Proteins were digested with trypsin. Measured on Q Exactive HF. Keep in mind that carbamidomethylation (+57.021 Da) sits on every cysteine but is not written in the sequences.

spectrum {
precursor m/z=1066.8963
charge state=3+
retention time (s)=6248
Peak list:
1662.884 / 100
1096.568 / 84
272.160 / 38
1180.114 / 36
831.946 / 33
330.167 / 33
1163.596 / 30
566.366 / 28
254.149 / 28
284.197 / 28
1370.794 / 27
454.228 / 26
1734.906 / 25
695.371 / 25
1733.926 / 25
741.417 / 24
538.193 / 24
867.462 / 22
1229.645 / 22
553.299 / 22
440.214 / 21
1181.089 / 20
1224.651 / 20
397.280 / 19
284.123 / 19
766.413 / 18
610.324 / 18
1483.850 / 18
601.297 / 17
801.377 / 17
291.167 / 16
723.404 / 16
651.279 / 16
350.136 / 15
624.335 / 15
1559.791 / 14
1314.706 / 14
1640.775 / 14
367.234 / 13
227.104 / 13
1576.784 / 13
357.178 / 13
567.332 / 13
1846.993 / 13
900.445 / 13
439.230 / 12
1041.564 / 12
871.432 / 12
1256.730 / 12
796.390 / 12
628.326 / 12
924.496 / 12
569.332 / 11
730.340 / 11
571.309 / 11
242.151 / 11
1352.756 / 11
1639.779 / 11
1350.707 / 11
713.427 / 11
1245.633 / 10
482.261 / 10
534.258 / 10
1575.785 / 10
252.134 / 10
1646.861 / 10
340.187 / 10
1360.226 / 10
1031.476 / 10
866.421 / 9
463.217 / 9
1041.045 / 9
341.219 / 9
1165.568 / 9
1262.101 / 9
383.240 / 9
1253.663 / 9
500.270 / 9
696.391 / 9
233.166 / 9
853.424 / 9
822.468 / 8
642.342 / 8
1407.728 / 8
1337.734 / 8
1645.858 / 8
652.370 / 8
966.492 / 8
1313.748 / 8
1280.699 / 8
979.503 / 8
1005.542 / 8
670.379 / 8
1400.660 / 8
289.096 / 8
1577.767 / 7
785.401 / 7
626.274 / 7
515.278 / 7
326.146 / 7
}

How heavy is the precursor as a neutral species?
Subtract 1.00728 from the m/z and multiply the result by 3: 3197.667 Da.

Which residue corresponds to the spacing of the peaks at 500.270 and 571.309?
gap=71.039; residue=alanine (A); residue mass=71.037

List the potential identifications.
AVTLDAGLVYDAYLAPNNLKPVVAEFYGSK [very strong]

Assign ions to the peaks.
ion	m/z
y15	1662.884
y10	1096.568
b3	272.160
y21++	1180.114
y15++	831.946
internal-TLD	330.167
b3-H2O	254.149
y4	454.228
y16	1733.926
b8	741.417
y16++	867.462
y22++	1229.645
b6-H2O	553.299
y11	1224.651
b7-H2O	610.324
y5	601.297
y7	801.377
y3	291.167
b8-H2O	723.404
internal-YDA	350.136
y24++	1314.706
b4-H2O	367.234
internal-LDAG	357.178
y17	1846.993
y8	900.445
internal-PNNL	439.230
b7	628.326
y6	730.340
b6	571.309
internal-AGL	242.151
b5-H2O	482.261
y15-NH3 13C	1646.861
internal-DAYL	463.217
y19++	1041.045
internal-AGLV	341.219
b5	500.270
b9-H2O	822.468
y26++	1407.728
y12	1337.734
y15-NH3	1645.858
y18++	1005.542
internal-PNN	326.146

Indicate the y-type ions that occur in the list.
y3, y4, y5, y6, y7, y8, y10, y11, y12, y15, y16, y17, y18, y19, y21, y22, y24 and y26.

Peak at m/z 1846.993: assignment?
m/z 1846.993, ion y17, the last 17 residues (LAPNNLKPVVAEFYGSK), charge 1+.

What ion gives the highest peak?
The ion at m/z 1662.884 is y15, corresponding to the last 15 residues (PNNLKPVVAEFYGSK), charge 1+.